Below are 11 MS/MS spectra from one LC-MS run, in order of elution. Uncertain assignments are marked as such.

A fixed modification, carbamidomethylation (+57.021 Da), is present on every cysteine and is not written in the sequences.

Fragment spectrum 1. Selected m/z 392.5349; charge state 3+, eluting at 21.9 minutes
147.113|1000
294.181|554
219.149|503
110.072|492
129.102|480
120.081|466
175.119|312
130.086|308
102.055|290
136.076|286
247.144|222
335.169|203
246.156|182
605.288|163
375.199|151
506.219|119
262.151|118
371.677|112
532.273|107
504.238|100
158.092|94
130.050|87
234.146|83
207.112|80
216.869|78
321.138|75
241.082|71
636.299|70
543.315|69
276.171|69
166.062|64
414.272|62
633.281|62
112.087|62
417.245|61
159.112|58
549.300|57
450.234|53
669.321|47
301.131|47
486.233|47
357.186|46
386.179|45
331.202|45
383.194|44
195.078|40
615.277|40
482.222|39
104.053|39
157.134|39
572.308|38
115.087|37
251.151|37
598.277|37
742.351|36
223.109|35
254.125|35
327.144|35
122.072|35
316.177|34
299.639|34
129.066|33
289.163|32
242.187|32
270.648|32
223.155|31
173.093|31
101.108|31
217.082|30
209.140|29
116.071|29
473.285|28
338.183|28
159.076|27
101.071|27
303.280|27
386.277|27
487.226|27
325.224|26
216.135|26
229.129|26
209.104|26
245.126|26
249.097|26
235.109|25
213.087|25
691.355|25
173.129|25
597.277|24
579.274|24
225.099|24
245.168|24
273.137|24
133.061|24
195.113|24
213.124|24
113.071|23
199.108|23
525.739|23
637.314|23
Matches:
- KLTAEEEEAR 0.90
Chemical formula: C48H82N14O20
Matched intensity: 18%
Bonds covered: 7 of 9
Precursor neutral mass: 1174.583 Da
Peak assignments: 175.12 (y1+); 246.16 (y2+); 375.20 (y3+); 504.24 (y4+); 633.28 (y5+); 242.19 (b2+); 414.27 (b4+); 543.32 (b5+); 158.09 (y1-NH3+); 229.13 (y2-NH3+); 357.19 (y3-H2O+); 486.23 (y4-H2O+); 615.28 (y5-H2O+); 325.22 (b3-H2O+); 101.11 (a1+); 386.28 (a4+); 102.06 (immonium E); 112.09 (immonium R-NH3)
Looks chimeric with: NRDEGSYHVDESR (4+), giving 262.15 (y2+); 386.18 (b3+); 506.22 (y4+); 605.29 (y5+); 742.35 (y6+)

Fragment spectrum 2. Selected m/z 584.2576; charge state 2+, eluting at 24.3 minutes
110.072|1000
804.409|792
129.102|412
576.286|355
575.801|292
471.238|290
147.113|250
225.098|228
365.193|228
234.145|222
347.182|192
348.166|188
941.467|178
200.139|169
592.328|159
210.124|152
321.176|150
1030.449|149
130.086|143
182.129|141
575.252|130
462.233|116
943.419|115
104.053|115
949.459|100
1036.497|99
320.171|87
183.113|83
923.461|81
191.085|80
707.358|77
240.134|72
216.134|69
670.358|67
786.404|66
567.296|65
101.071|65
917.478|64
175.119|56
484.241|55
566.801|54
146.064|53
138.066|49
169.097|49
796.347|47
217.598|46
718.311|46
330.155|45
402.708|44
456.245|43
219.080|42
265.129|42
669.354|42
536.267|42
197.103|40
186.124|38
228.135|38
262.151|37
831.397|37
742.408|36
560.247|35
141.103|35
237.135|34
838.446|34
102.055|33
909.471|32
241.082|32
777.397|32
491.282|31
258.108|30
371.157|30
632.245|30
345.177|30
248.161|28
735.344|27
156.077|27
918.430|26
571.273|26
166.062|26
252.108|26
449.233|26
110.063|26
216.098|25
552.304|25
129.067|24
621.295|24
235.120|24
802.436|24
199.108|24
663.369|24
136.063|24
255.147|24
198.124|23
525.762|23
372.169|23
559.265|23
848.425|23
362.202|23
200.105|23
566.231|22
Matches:
- HSFMESSQSK 0.99
Chemical formula: C48H74N14O18S
Matched intensity: 34%
Bonds covered: 8 of 9
Precursor neutral mass: 1166.501 Da
Peak assignments: 147.11 (y1+); 234.15 (y2+); 362.20 (y3+); 449.23 (y4+); 536.27 (y5+); 796.35 (y7+); 943.42 (y8+); 1030.45 (y9+); 225.10 (b2+); 372.17 (b3+); 632.25 (b5+); 129.10 (y1-H2O+); 130.09 (y1-NH3+); 216.13 (y2-H2O+); 345.18 (y3-NH3+); 197.10 (a2+); 575.25 (parent-H2O++); 101.07 (immonium Q); 102.06 (immonium E); 104.05 (immonium M); 110.07 (immonium H)
Looks chimeric with: QVHPDTGISSK (2+), giving 228.14 (b2+); 321.18 (y3+); 365.19 (b3+); 491.28 (y5+); 592.33 (y6+); 707.36 (y7+); 735.34 (b7+); 804.41 (y8+); 848.43 (b8+); 941.47 (y9+)

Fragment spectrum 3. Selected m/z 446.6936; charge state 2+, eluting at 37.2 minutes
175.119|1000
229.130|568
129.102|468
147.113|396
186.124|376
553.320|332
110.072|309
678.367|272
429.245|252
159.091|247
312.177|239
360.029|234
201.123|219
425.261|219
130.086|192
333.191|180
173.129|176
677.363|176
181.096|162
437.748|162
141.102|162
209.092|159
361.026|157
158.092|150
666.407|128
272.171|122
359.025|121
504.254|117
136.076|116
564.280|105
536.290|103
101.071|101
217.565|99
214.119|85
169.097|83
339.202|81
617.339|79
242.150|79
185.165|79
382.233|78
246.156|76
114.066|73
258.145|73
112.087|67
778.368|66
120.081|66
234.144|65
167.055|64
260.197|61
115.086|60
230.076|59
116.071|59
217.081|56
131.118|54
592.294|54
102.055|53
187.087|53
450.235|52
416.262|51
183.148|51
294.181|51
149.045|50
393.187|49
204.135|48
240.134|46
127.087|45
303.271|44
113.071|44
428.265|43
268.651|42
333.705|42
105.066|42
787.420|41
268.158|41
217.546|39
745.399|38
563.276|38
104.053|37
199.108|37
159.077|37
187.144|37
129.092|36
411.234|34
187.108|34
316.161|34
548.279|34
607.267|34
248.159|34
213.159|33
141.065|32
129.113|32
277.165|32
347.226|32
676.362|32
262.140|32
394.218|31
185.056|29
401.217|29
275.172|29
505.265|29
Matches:
- DNDFEPR 0.90
Chemical formula: C37H53N11O15
Matched intensity: 15%
Bonds covered: 5 of 6
Precursor neutral mass: 891.373 Da
Peak assignments: 175.12 (y1+); 272.17 (y2+); 401.22 (y3+); 548.28 (y4+); 230.08 (b2+); 158.09 (y1-NH3+); 102.06 (immonium E); 112.09 (immonium R-NH3); 120.08 (immonium F); 129.11 (immonium R)

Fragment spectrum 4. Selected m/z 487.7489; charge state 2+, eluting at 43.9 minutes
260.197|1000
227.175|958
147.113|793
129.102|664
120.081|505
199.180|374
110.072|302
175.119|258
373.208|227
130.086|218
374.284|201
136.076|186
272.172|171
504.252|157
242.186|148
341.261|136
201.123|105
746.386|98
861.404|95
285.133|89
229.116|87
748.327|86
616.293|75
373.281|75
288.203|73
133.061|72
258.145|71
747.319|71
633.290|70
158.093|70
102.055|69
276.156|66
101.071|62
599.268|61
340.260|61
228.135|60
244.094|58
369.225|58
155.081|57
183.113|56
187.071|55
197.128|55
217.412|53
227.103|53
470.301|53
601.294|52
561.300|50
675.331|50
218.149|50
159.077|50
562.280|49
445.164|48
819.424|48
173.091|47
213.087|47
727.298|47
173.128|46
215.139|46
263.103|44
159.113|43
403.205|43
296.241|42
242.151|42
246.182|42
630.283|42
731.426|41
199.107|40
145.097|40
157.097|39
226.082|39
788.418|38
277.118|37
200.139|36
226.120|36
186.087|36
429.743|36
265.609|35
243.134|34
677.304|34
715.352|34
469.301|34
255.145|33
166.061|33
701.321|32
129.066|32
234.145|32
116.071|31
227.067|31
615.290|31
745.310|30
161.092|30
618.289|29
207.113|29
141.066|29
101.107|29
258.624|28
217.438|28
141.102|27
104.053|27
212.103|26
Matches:
- IDLETGGNR 0.90
Chemical formula: C39H67N13O16
Matched intensity: 10%
Bonds covered: 6 of 8
Precursor neutral mass: 973.483 Da
Peak assignments: 175.12 (y1+); 403.21 (y4+); 504.25 (y5+); 633.29 (y6+); 746.39 (y7+); 861.40 (y8+); 229.12 (b2+); 158.09 (y1-NH3+); 615.29 (y6-H2O+); 201.12 (a2+); 102.06 (immonium E)
Looks chimeric with: FHCVGGSVQDPEK (3+), giving 147.11 (y1+); 276.16 (y2+); 285.13 (b2+); 373.21 (y3+); 445.16 (b3+); 616.29 (y5+); 745.31 (b7+)

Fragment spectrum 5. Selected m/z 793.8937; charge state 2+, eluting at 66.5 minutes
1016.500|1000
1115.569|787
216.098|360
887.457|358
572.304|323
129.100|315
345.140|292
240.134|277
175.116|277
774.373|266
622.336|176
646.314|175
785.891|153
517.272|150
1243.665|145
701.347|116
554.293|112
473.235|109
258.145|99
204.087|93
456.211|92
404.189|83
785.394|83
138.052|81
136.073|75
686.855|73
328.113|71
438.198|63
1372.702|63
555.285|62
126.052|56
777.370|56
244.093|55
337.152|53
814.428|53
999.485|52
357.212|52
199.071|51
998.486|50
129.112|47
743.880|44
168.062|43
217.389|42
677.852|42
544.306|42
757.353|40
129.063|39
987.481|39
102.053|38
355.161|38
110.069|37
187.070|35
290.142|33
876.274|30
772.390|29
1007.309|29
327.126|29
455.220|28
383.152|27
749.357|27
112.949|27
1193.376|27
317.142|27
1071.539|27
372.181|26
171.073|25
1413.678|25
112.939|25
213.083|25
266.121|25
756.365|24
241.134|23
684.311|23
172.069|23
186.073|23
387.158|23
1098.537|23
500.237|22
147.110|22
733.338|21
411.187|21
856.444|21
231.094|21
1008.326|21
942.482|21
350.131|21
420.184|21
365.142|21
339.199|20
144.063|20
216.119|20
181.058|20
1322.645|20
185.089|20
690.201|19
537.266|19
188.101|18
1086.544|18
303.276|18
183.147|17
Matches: unassigned
Precursor neutral mass: 1585.773 Da

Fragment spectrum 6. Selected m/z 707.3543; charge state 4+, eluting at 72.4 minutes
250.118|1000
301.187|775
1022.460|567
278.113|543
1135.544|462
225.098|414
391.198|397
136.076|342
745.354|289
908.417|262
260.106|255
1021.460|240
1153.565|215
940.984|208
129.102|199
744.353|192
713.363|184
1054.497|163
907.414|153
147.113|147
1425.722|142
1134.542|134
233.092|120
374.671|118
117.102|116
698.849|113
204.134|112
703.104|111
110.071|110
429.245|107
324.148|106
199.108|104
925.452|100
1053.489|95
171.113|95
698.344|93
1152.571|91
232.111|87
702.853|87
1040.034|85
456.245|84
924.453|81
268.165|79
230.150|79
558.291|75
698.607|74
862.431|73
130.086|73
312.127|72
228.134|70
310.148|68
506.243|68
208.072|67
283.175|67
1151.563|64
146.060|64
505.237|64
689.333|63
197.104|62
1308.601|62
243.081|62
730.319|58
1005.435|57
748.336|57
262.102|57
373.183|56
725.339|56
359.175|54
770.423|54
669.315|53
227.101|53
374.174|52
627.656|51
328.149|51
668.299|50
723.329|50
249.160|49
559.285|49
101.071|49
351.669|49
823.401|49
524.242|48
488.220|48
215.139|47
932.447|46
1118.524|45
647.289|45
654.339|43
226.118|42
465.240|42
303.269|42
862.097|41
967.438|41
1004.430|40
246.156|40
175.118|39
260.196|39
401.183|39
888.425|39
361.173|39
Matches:
- SHSPTHTPTPETKPPTEDELQQQIK 0.90
Chemical formula: C121H192N34O44
Matched intensity: 29%
Bonds covered: 8 of 24
Precursor neutral mass: 2825.388 Da
Peak assignments: 147.11 (y1+); 260.20 (y2+); 1425.72 (y12+); 713.36 (y12++); 940.98 (y16++); 627.66 (y16+++); 1040.03 (y18++); 225.10 (b2+); 312.13 (b3+); 647.29 (b6+); 324.15 (b6++); 748.34 (b7+); 374.67 (b7++); 250.12 (b7+++); 129.10 (y1-H2O+); 130.09 (y1-NH3+); 730.32 (b7-H2O+); 197.10 (a2+); 702.85 (parent-H2O++++); 328.15 (int(TPE)); 456.25 (int(PETK)); 101.07 (immonium Q); 110.07 (immonium H); 703.10 (parent-H2O++++ isotope)
Looks chimeric with: VCVETVESGAMTK (2+), giving 260.11 (b2+); 359.18 (b3+); 488.22 (b4+); 723.33 (y7+); 1151.56 (y11+)

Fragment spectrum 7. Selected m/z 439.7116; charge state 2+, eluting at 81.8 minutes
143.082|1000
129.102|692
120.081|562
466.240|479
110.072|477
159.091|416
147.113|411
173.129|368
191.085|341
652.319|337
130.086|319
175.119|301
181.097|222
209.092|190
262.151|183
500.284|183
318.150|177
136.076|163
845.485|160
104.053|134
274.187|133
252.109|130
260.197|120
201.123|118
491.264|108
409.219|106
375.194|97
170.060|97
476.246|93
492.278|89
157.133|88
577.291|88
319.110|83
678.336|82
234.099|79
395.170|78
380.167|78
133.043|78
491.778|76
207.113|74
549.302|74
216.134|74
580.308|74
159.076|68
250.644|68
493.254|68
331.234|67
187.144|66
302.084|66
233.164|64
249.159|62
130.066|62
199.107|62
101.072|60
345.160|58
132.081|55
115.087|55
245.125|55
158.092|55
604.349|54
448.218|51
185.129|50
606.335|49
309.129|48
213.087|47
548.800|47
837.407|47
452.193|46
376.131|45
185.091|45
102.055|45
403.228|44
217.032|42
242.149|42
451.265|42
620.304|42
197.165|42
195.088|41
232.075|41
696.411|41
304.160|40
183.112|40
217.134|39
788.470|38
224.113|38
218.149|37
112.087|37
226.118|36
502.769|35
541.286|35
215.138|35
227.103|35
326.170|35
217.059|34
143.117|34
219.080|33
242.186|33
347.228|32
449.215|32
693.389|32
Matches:
- EPWGFSR 0.99
Chemical formula: C41H55N11O11
Matched intensity: 28%
Bonds covered: 6 of 6
Precursor neutral mass: 877.409 Da
Peak assignments: 175.12 (y1+); 262.15 (y2+); 409.22 (y3+); 466.24 (y4+); 652.32 (y5+); 375.19 (y6++); 227.10 (b2+); 158.09 (y1-NH3+); 245.13 (y2-NH3+); 449.22 (y4-NH3+); 318.15 (y5-NH3++); 209.09 (b2-H2O+); 395.17 (b3-H2O+); 452.19 (b4-H2O+); 102.06 (a1+); 199.11 (a2+); 112.09 (immonium R-NH3); 120.08 (immonium F); 159.09 (immonium W)

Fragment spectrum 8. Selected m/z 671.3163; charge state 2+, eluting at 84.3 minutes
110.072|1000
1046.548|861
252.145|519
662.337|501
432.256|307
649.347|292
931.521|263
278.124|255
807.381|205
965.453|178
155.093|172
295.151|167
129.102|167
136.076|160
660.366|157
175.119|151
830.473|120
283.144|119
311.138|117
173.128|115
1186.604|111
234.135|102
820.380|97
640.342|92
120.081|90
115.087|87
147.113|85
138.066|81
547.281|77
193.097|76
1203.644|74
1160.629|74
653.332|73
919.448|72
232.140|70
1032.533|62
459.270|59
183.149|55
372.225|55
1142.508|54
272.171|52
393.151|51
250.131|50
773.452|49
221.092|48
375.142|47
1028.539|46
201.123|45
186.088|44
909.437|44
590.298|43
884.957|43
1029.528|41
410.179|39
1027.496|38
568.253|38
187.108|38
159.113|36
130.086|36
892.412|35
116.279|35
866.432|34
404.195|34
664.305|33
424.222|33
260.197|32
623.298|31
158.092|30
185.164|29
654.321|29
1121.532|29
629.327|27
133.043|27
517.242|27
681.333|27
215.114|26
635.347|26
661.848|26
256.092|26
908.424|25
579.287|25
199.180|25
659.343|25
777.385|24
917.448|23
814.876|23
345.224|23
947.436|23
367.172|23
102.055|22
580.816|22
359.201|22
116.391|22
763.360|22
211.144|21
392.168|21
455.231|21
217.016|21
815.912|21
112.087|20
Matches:
- GYGVGTPMGSPYR 0.90
Chemical formula: C59H88N16O18S
Matched intensity: 11%
Bonds covered: 6 of 12
Precursor neutral mass: 1340.618 Da
Peak assignments: 175.12 (y1+); 579.29 (y5+); 807.38 (y7+); 404.20 (y7++); 908.42 (y8+); 965.45 (y9+); 1121.53 (y11+); 221.09 (b2+); 158.09 (y1-NH3+); 947.44 (y9-H2O+); 517.24 (b6-H2O+); 193.10 (a2+); 112.09 (immonium R-NH3); 136.08 (immonium Y)

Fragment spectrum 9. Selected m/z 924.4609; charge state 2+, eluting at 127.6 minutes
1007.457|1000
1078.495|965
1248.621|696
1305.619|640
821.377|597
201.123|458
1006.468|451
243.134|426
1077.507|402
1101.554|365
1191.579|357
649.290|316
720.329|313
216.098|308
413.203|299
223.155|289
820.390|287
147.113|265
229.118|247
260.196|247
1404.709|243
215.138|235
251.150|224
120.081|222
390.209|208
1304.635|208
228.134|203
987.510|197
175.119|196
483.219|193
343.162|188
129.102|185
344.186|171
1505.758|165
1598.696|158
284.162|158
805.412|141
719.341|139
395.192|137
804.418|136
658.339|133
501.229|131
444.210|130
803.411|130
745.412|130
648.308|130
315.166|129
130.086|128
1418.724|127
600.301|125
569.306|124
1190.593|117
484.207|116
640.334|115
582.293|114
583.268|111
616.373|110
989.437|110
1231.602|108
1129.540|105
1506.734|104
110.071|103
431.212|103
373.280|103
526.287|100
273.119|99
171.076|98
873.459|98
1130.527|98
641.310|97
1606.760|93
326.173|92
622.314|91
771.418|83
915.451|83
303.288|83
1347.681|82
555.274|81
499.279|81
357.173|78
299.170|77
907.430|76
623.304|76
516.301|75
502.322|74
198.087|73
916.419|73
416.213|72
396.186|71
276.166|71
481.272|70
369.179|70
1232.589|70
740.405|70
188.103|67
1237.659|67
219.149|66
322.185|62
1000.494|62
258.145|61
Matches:
- DLNTGVFNNQENEILK 0.99
Chemical formula: C79H126N22O29
Matched intensity: 31%
Bonds covered: 14 of 15
Precursor neutral mass: 1846.907 Da
Peak assignments: 147.11 (y1+); 260.20 (y2+); 373.28 (y3+); 502.32 (y4+); 616.37 (y5+); 745.41 (y6+); 873.46 (y7+); 987.51 (y8+); 1101.55 (y9+); 1248.62 (y10+); 1347.68 (y11+); 1404.71 (y12+); 1505.76 (y13+); 229.12 (b2+); 343.16 (b3+); 444.21 (b4+); 501.23 (b5+); 600.30 (b6+); 129.10 (y1-H2O+); 130.09 (y1-NH3+); 1231.60 (y10-NH3+); 483.22 (b5-H2O+); 484.21 (b5-NH3+); 582.29 (b6-H2O+); 583.27 (b6-NH3+); 201.12 (a2+); 315.17 (a3+); 416.21 (a4+); 915.45 (parent-H2O++); 258.15 (int(TGV)); 273.12 (int(NTG)); 120.08 (immonium F)

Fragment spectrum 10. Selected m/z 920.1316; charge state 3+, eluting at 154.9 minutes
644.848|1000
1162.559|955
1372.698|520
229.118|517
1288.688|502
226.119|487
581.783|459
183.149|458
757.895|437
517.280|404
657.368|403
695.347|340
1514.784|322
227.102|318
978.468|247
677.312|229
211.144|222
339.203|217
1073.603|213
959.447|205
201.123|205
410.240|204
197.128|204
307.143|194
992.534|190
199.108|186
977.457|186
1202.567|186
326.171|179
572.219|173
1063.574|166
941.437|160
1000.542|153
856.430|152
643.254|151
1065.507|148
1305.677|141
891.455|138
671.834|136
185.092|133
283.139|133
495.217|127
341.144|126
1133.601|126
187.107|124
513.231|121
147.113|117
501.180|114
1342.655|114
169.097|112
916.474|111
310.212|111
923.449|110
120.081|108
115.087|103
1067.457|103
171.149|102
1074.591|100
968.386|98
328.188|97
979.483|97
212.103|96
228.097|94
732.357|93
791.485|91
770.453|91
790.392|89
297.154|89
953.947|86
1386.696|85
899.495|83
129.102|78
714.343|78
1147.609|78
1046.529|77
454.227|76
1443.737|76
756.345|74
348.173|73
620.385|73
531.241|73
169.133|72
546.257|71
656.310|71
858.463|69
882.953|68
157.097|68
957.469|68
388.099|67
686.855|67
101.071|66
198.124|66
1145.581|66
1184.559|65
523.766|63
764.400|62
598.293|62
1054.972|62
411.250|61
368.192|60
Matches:
- GSTPTSPYSVPQIAPLPSSTLCPICK 0.99
Chemical formula: C121H196N30O39S2
Matched intensity: 31%
Bonds covered: 13 of 25
Precursor neutral mass: 2757.373 Da
Peak assignments: 147.11 (y1+); 307.14 (y2+); 517.28 (y4+); 677.31 (y5+); 790.39 (y6+); 978.47 (y8+); 1065.51 (y9+); 1162.56 (y10+); 581.78 (y10++); 1372.70 (y12+); 686.86 (y12++); 1443.74 (y13+); 531.24 (b6+); 977.46 (b10+); 1202.57 (b12+); 1386.70 (b14+); 129.10 (y1-H2O+); 882.95 (y16-NH3++); 228.10 (b3-H2O+); 513.23 (b6-H2O+); 959.45 (b10-H2O+); 1184.56 (b12-H2O+); 339.20 (int(PQI)); 410.24 (int(PQIA)); 546.26 (int(PTSPY)); 101.07 (immonium Q)

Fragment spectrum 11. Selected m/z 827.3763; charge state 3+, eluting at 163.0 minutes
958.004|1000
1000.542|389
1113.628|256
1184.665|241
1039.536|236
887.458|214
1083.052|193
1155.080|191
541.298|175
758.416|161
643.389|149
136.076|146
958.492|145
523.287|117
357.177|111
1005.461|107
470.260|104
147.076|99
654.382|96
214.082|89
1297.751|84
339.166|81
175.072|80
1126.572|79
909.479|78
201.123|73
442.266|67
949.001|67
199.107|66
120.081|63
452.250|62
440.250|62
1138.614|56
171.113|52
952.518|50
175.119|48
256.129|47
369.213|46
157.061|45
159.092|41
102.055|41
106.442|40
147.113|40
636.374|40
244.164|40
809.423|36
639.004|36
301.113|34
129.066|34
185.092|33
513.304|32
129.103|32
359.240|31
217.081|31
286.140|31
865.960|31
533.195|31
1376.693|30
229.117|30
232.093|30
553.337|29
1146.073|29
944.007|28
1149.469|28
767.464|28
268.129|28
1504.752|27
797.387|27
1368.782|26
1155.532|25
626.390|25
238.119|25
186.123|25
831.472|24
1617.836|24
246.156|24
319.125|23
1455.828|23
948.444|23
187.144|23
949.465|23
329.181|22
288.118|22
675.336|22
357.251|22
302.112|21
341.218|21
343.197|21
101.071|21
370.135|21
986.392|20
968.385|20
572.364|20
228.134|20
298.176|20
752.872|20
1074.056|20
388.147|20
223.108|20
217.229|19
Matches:
- EMGKDYFDYINVGSWDNGELK 0.90
Chemical formula: C111H158N26O37S
Matched intensity: 8%
Bonds covered: 6 of 20
Precursor neutral mass: 2479.107 Da
Peak assignments: 147.11 (y1+); 675.34 (y6+); 948.44 (y8+); 1005.46 (y9+); 986.39 (b8+); 1149.47 (b9+); 129.10 (y1-H2O+); 968.39 (b8-H2O+); 102.06 (a1+); 120.08 (immonium F); 136.08 (immonium Y); 159.09 (immonium W)

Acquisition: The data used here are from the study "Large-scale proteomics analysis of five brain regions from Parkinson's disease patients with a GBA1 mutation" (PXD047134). Sample source (organism): Homo sapiens. Sample conditions: material: brain tissue; clinical group: idiopathic Parkinson's disease. Proteins were subjected to digestion with trypsin. Instrument used: Q Exactive HF. Fragmentation used: HCD.